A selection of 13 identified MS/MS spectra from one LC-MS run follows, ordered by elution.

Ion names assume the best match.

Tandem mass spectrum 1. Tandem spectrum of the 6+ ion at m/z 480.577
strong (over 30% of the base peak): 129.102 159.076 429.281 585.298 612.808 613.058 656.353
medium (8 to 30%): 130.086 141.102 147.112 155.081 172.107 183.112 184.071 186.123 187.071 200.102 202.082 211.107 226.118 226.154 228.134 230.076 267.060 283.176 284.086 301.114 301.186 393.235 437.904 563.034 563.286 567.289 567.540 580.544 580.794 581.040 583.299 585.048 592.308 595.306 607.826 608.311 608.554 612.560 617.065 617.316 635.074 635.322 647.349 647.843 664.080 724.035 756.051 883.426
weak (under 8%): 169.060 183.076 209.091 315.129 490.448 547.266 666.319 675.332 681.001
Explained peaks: 129.102 y1-H2O, 130.086 y1-NH3, 147.112 y1, 186.123 y2-H2O, 283.176 y3-H2O, 301.114 int NDA, 301.186 y3, 315.129 int DAQ, 429.281 y4, 437.904 y12 3+, 583.299 y11-H2O 2+, 592.308 y11 2+, 612.808 b11 2+, 647.349 y12-H2O 2+, 647.843 y12-NH3 2+, 656.353 y12 2+, 681.001 y18 3+, 883.426 y8-H2O
Sequences that fit:
1) KLNDAQAPKEEDNNKPGKEDNNKPGK 0.90
Modified residues: none | Theoretical neutral mass: 2877.4217 Da | Bonds covered: 7 of 25 | Observed mass: 2877.418 Da

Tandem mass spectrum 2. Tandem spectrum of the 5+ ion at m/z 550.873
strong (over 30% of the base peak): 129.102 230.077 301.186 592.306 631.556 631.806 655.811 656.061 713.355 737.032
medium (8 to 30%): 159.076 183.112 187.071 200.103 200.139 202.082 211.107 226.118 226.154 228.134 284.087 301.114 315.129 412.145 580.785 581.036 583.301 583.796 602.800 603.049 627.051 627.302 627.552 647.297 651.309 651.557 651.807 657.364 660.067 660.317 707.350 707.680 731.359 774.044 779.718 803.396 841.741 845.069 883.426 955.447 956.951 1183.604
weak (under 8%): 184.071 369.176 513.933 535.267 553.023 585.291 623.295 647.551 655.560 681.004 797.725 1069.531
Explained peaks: 129.102 y1-H2O, 200.139 a2, 211.107 b2-NH3, 228.134 b2, 301.114 int NDA, 301.186 y3, 315.129 int DAQ, 513.933 y14 3+, 535.267 y10-NH3 2+, 583.301 y11-H2O 2+, 583.796 y11-NH3 2+, 592.306 y11 2+, 657.364 y6, 660.317 b18 3+, 681.004 y18 3+, 713.355 y19 3+, 737.032 y20 3+, 779.718 y21 3+, 803.396 y22 3+, 841.741 y23 3+, 883.426 y8-H2O, 956.951 y17 2+, 1069.531 y19 2+, 1183.604 y11
Sequences that fit:
1) LNDAQAPKEEDNNKPGKEDNNKPGK 0.99
Modified residues: none | Theoretical neutral mass: 2749.3267 Da | Bonds covered: 12 of 24 | Observed mass: 2749.329 Da

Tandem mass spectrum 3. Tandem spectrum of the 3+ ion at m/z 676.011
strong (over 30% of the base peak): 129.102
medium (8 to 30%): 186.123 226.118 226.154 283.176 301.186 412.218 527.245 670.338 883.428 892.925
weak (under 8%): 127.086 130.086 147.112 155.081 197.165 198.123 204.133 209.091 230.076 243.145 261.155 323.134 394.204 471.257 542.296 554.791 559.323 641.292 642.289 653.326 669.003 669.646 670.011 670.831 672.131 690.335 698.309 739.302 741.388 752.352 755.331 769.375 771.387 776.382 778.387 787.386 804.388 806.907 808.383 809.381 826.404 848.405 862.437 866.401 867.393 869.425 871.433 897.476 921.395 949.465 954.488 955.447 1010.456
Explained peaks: 129.102 y1-H2O, 130.086 y1-NH3, 147.112 y1, 471.257 b4, 542.296 b5, 653.326 b6-NH3, 670.011 precursor-H2O 3+, 741.388 b7, 769.375 y14-H2O 2+, 778.387 y14 2+, 848.405 b15 2+, 892.925 y16 2+, 949.465 y17 2+
Sequences that fit:
1) KLNDAQAPKEEDNNKPSK 0.90
Modified residues: none | Theoretical neutral mass: 2025.0127 Da | Bonds covered: 7 of 17 | Observed mass: 2025.011 Da

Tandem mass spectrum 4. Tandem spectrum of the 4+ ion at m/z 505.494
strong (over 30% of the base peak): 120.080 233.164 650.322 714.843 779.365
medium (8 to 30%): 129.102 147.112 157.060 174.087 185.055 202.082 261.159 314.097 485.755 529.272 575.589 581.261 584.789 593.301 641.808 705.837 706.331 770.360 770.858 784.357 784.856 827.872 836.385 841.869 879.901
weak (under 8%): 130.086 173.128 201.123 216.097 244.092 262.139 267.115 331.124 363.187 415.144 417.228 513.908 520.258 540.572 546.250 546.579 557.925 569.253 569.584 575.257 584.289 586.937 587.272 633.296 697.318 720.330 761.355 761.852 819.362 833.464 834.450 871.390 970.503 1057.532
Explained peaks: 120.080 imm F, 129.102 y1-H2O, 130.086 y1-NH3, 147.112 y1, 173.128 int LS-CO, 174.087 int SN-CO, 201.123 int LS, 202.082 int SN, 216.097 int QS, 233.164 a2, 244.092 int NE, 261.159 b2, 262.139 y2, 331.124 int SNE, 363.187 y3, 417.228 y7 2+, 485.755 y8 2+, 529.272 y9 2+, 557.925 y14 3+, 584.789 y10-NH3 2+, 586.937 y15 3+, 587.272 y15 3+ iso1, 593.301 y10 2+, 641.808 y11-NH3 2+, 650.322 y11 2+, 705.837 y12-H2O 2+, 706.331 y12-NH3 2+, 714.843 y12 2+, 770.360 y13-H2O 2+, 770.858 y13-NH3 2+, 779.365 y13 2+, 827.872 y14-NH3 2+, 836.385 y14 2+, 871.390 y15-NH3 2+, 879.901 y15 2+, 970.503 y8, 1057.532 y9
Sequences that fit:
1) FLSNEENQSHSNRLTDK 0.99
Modified residues: none | Theoretical neutral mass: 2017.9453 Da | Bonds covered: 12 of 16 | Observed mass: 2017.947 Da

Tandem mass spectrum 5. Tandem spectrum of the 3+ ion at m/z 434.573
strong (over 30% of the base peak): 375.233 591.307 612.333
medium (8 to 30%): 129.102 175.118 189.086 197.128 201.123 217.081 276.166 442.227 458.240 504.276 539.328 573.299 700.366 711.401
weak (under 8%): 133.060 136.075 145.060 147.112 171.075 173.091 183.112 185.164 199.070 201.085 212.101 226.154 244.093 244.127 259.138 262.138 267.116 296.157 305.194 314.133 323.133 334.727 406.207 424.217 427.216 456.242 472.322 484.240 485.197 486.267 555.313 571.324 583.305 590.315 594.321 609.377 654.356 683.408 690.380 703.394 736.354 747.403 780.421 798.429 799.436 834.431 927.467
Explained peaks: 175.118 y1, 183.112 int VT-H2O, 189.086 int TD-CO, 199.070 int TD-H2O, 201.123 int VT, 217.081 int TD, 226.154 b2, 244.127 y4-NH3 2+, 259.138 y2-NH3, 276.166 y2, 296.157 y5 2+, 314.133 int PTD, 375.233 y3, 424.217 b4-H2O, 427.216 int PTDL, 442.227 b4, 484.240 int PTDLG, 486.267 y4-H2O, 504.276 y4, 555.313 b5, 573.299 y5-H2O, 583.305 int PTDLGV, 591.307 y5, 594.321 b6-H2O, 612.333 b6, 683.408 a7, 690.380 y6, 711.401 b7, 747.403 y7, 780.421 b8-H2O, 798.429 b8, 927.467 b9
Sequences that fit:
1) KPTDLGVSEVTR 0.99
Modified residues: none | Theoretical neutral mass: 1300.6987 Da | Bonds covered: 9 of 11 | Observed mass: 1300.697 Da

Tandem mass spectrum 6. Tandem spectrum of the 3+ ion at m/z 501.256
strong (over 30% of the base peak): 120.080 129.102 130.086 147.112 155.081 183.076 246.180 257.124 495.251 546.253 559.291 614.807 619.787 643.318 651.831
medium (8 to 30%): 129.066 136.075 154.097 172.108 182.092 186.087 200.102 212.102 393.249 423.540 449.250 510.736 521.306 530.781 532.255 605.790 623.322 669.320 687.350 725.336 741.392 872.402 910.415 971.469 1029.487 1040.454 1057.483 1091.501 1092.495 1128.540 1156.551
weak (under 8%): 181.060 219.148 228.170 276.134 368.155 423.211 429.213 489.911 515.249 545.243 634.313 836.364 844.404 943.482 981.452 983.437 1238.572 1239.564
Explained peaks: 120.080 imm F, 129.066 int AG, 129.102 y1-H2O, 130.086 y1-NH3, 136.075 imm Y, 147.112 y1, 172.108 a2, 182.092 b2-H2O, 183.076 b2-NH3, 186.087 int GQ, 200.102 b2, 228.170 y2-H2O, 246.180 y2, 257.124 b3, 276.134 int GAF, 368.155 b4-NH3, 393.249 y3, 449.250 y8 2+, 495.251 precursor-H2O 3+, 510.736 b10-H2O 2+, 521.306 y5, 530.781 y9 2+, 546.253 b11-H2O 2+, 559.291 y10 2+, 614.807 y11-NH3 2+, 619.787 b12-H2O 2+, 623.322 y11 2+, 643.318 y12-NH3 2+, 651.831 y12 2+, 669.320 b13-H2O 2+, 687.350 y13 2+, 741.392 y7, 981.452 b9, 1091.501 b11-H2O, 1092.495 b11-H2O iso1, 1238.572 b12-H2O, 1239.564 b12-H2O iso1
Sequences that fit:
1) QAGQGYRGYGAFVK 0.99
Modified residues: none | Theoretical neutral mass: 1500.7474 Da | Bonds covered: 11 of 13 | Observed mass: 1500.746 Da

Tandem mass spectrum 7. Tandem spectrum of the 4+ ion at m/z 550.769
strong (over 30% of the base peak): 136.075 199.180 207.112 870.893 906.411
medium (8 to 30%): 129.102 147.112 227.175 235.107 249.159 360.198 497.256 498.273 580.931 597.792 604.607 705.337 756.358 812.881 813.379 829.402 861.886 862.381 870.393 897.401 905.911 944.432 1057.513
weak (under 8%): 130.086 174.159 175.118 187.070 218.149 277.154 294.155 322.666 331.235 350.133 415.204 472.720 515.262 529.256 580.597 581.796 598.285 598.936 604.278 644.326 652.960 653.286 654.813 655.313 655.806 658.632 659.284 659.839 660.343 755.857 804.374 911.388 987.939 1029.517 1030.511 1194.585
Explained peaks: 136.075 imm Y, 175.118 y1, 187.070 int AD, 199.180 a2, 207.112 int YA-CO, 227.175 b2, 235.107 int YA, 249.159 int IY-CO, 277.154 int IY, 322.666 y5 2+, 350.133 int YAD, 360.198 y3, 415.204 y7 2+, 472.720 y8 2+, 497.256 y4, 529.256 y9 2+, 580.597 y15 3+, 597.792 y10 2+, 604.278 y16 3+, 604.607 y16 3+ iso1, 644.326 y5, 654.813 y11 2+, 655.313 y11 2+ iso1, 658.632 y17 3+, 705.337 y12 2+, 755.857 y13 2+, 756.358 y13 2+ iso1, 804.374 y14-NH3 2+, 812.881 y14 2+, 813.379 y14 2+ iso1, 829.402 y7, 861.886 y15-NH3 2+, 862.381 y15-NH3 2+ iso1, 870.393 y15 2+, 870.893 y15 2+ iso1, 897.401 y16-NH3 2+, 905.911 y16 2+, 906.411 y16 2+ iso1, 944.432 y8, 1057.513 y9, 1194.585 y10
Sequences that fit:
1) IIYADNTTNHLDGQFHGQR 0.99
Modified residues: none | Theoretical neutral mass: 2199.0457 Da | Bonds covered: 15 of 18 | Observed mass: 2199.047 Da

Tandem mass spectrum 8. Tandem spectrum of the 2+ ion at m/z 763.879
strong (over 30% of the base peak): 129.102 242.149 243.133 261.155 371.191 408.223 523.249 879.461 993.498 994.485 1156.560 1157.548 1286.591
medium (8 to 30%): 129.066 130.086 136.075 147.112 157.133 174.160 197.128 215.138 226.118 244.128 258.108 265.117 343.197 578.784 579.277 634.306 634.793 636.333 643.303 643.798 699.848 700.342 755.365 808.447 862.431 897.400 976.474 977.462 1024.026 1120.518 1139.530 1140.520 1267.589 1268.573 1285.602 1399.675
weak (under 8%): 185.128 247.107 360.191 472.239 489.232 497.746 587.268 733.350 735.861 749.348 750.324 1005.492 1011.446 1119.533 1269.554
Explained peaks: 129.066 b2, 129.102 y1-H2O, 130.086 y1-NH3, 136.075 imm Y, 147.112 y1, 157.133 int AL-CO, 185.128 int AL, 215.138 int LE-CO, 242.149 b3, 243.133 int LE, 244.128 y2-NH3, 261.155 y2, 343.197 a4, 371.191 b4, 408.223 y3, 472.239 int DKID, 523.249 y4, 578.784 y9 2+, 634.306 y10-H2O 2+, 634.793 y10-NH3 2+, 636.333 y5, 643.303 y10 2+, 699.848 y11 2+, 755.365 precursor-NH3 2+, 862.431 y7-NH3, 879.461 y7, 976.474 y8-NH3, 993.498 y8, 1119.533 b10, 1139.530 y9-NH3, 1156.560 y9, 1267.589 y10-H2O, 1268.573 y10-NH3, 1285.602 y10
Sequences that fit:
1) GALEYNDKIDFNK 0.99
Modified residues: none | Theoretical neutral mass: 1525.7413 Da | Bonds covered: 10 of 12 | Observed mass: 1525.743 Da

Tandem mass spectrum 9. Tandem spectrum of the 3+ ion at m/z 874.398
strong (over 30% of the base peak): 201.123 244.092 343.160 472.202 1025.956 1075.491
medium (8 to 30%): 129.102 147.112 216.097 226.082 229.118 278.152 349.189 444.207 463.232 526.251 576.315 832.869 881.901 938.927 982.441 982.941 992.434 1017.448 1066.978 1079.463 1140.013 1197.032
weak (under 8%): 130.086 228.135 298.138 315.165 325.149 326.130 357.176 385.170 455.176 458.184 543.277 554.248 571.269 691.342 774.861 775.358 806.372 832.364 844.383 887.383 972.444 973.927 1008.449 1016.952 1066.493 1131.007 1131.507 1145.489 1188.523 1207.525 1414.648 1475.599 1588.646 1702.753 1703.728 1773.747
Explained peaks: 129.102 y1-H2O, 130.086 y1-NH3, 147.112 y1, 201.123 a2, 216.097 int QS, 226.082 int NE-H2O, 228.135 int LN, 229.118 b2, 244.092 int NE, 278.152 y2, 315.165 a3, 325.149 b3-H2O, 326.130 b3-NH3, 343.160 b3, 349.189 y3, 357.176 int LNE, 444.207 a4, 455.176 b4-NH3, 458.184 int DDLN, 463.232 y4, 472.202 b4, 543.277 a5, 554.248 b5-NH3, 571.269 b5, 576.315 y5, 691.342 y6, 774.861 y14 2+, 775.358 y14 2+ iso1, 806.372 y7, 832.364 y15 2+, 832.869 y15 2+ iso1, 881.901 y16 2+, 938.927 y17 2+, 973.927 y18-NH3 2+, 982.441 y18 2+, 982.941 y18 2+ iso1, 992.434 y9, 1016.952 y19-H2O 2+, 1017.448 y19-NH3 2+, 1025.956 y19 2+, 1066.493 y20-H2O 2+, 1066.978 y20-NH3 2+, 1075.491 y20 2+, 1079.463 y10, 1131.007 y21-H2O 2+, 1131.507 y21-NH3 2+, 1140.013 y21 2+, 1188.523 y22-NH3 2+, 1197.032 y22 2+, 1207.525 y11, 1414.648 b13
Sequences that fit:
1) DLNEVSSNVDRGQQSGEDDLNAMK 0.99
Modified residues: none | Theoretical neutral mass: 2620.1671 Da | Bonds covered: 19 of 23 | Observed mass: 2620.172 Da

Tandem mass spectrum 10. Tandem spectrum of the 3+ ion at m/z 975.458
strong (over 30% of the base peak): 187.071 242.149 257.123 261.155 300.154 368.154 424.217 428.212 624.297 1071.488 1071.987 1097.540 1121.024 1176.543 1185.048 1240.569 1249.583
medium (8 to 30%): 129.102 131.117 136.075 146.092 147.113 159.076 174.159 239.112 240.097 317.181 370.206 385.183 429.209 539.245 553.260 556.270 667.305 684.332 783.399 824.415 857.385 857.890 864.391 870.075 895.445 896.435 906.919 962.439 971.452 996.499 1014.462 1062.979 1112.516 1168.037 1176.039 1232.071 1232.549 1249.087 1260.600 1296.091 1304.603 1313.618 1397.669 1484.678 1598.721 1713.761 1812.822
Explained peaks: 129.102 y1-H2O, 136.075 imm Y, 147.113 y1, 159.076 a2, 187.071 b2, 242.149 int LQ, 257.123 int QQ, 261.155 y2, 300.154 b3, 370.206 int LQQ, 385.183 int QQQ, 424.217 y3, 428.212 b4, 429.209 int QVNS, 539.245 b5-NH3, 553.260 y4, 556.270 b5, 624.297 y5, 667.305 b6-NH3, 684.332 b6, 783.399 b7, 824.415 y7, 857.385 y15 2+, 857.890 y15 2+ iso1, 895.445 y8, 906.919 y16 2+, 962.439 y17-NH3 2+, 996.499 y9, 1014.462 y18 2+, 1062.979 y19-NH3 2+, 1071.488 y19 2+, 1071.987 y19 2+ iso1, 1097.540 y10, 1112.516 b10, 1121.024 y20 2+, 1176.039 y21-H2O 2+, 1176.543 y21-NH3 2+, 1185.048 y21 2+, 1240.569 y22-NH3 2+, 1249.087 y22 2+, 1249.583 y22 2+ iso1, 1260.600 y11, 1304.603 y23-NH3 2+, 1397.669 y12, 1484.678 y13, 1598.721 y14, 1713.761 y15, 1812.822 y16
Sequences that fit:
1) DALQQQVNSQVDNSHYTTASIAEYNK 0.99
Modified residues: none | Theoretical neutral mass: 2923.3584 Da | Bonds covered: 22 of 25 | Observed mass: 2923.352 Da

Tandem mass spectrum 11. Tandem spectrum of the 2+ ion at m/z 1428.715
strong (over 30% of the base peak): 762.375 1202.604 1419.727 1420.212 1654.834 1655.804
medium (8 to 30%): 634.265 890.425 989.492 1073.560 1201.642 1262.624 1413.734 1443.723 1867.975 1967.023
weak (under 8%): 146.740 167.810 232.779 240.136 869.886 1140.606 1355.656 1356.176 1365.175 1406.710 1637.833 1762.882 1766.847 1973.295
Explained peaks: 634.265 y6, 762.375 b6, 890.425 y8, 989.492 y9, 1073.560 b9, 1140.606 b21 2+, 1201.642 y11, 1202.604 b10, 1262.624 b23 2+, 1355.656 b25 2+, 1413.734 y13, 1419.727 precursor-H2O 2+, 1420.212 precursor-NH3 2+, 1443.723 b13, 1637.833 y16-NH3, 1654.834 y16, 1655.804 b15, 1766.847 y17-NH3, 1867.975 b17, 1967.023 b18
Sequences that fit:
1) TIREFDPTLEPGSPDVIVQKGEDGEK 0.90
Modified residues: none | Theoretical neutral mass: 2855.4189 Da | Bonds covered: 11 of 25 | Observed mass: 2855.415 Da

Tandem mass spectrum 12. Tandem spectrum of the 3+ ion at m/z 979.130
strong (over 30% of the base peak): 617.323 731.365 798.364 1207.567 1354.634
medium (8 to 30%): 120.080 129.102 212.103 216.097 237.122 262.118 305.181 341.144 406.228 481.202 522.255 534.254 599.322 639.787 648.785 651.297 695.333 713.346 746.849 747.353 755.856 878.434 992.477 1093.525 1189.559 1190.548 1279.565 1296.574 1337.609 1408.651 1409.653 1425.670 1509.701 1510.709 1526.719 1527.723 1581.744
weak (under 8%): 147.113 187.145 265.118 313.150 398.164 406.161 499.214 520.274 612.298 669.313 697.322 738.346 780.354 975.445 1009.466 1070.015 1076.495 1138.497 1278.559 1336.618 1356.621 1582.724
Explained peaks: 120.080 imm F, 129.102 y1-H2O, 147.113 y1, 212.103 int PN, 216.097 int NT, 237.122 a2, 262.118 int FN, 265.118 b2, 305.181 y3, 313.150 int PNT, 341.144 int PNE, 398.164 int PNEG, 406.161 int EEF, 406.228 y4, 499.214 int PNEGT, 520.274 y5, 522.255 b4, 534.254 int KEEF, 612.298 int PNEGTL, 617.323 y6, 639.787 b11-H2O 2+, 648.785 b11 2+, 651.297 b5, 669.313 y12-NH3 2+, 713.346 y13 2+, 731.365 y7, 746.849 b13-H2O 2+, 747.353 b13-H2O 2+ iso1, 755.856 b13 2+, 780.354 b6-H2O, 798.364 b6, 878.434 y8, 975.445 y9-NH3, 992.477 y9, 1009.466 b8, 1076.495 y10-NH3, 1093.525 y10, 1138.497 b9, 1189.559 y11-H2O, 1190.548 y11-NH3, 1207.567 y11, 1278.559 b11-H2O, 1279.565 b11-H2O iso1, 1296.574 b11, 1336.618 y12-H2O, 1337.609 y12-NH3, 1354.634 y12, 1408.651 y13-NH3, 1409.653 b12, 1425.670 y13, 1509.701 y14-NH3, 1510.709 b13, 1526.719 y14, 1527.723 y14 iso1, 1581.744 b14
Sequences that fit:
1) TYKEEFPNEGTLTAFNTNFNPNTGTK 0.99
Modified residues: none | Theoretical neutral mass: 2934.3672 Da | Bonds covered: 20 of 25 | Observed mass: 2934.368 Da

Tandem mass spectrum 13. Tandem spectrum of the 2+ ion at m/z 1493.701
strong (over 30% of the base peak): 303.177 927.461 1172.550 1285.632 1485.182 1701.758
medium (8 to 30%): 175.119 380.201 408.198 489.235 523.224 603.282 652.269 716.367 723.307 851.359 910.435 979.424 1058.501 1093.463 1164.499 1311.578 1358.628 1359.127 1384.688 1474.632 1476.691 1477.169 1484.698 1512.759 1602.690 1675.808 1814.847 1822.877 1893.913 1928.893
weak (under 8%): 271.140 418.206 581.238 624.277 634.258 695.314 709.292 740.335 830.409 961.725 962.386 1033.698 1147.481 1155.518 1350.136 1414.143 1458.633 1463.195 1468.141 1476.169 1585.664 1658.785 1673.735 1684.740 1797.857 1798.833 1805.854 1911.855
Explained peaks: 175.119 y1, 271.140 b3, 303.177 y2, 380.201 a4, 408.198 b4, 418.206 y3, 489.235 y4, 523.224 b5, 603.282 y5, 624.277 a6, 634.258 b6-H2O, 652.269 b6, 695.314 a7, 716.367 y6, 723.307 b7, 830.409 y7, 851.359 b8, 910.435 y8-NH3, 927.461 y8, 962.386 b9-NH3, 979.424 b9, 1058.501 y9, 1093.463 b10, 1147.481 b11-NH3, 1155.518 y10-NH3, 1164.499 b11, 1172.550 y10, 1285.632 y11, 1311.578 b12, 1358.628 y23 2+, 1359.127 y23 2+ iso1, 1384.688 y12, 1414.143 y24-NH3 2+, 1474.632 b13, 1484.698 precursor-H2O 2+, 1485.182 precursor-NH3 2+, 1512.759 y13, 1585.664 b14-NH3, 1602.690 b14, 1658.785 y14-NH3, 1675.808 y14, 1684.740 b15-NH3, 1701.758 b15, 1805.854 y15-NH3, 1814.847 b16, 1822.877 y15, 1893.913 y16, 1911.855 b17-NH3, 1928.893 b17
Sequences that fit:
1) AAQHDEAQQNAFYQVLNMPNLNADQR 0.99
Modified residues: none | Theoretical neutral mass: 2985.3788 Da | Bonds covered: 23 of 25 | Protein: Immunoglobulin G-binding protein A (spa, P38507) | Location: 36-61 | Observed mass: 2985.387 Da

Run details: Protease: trypsin. Which fragmentation method? HCD.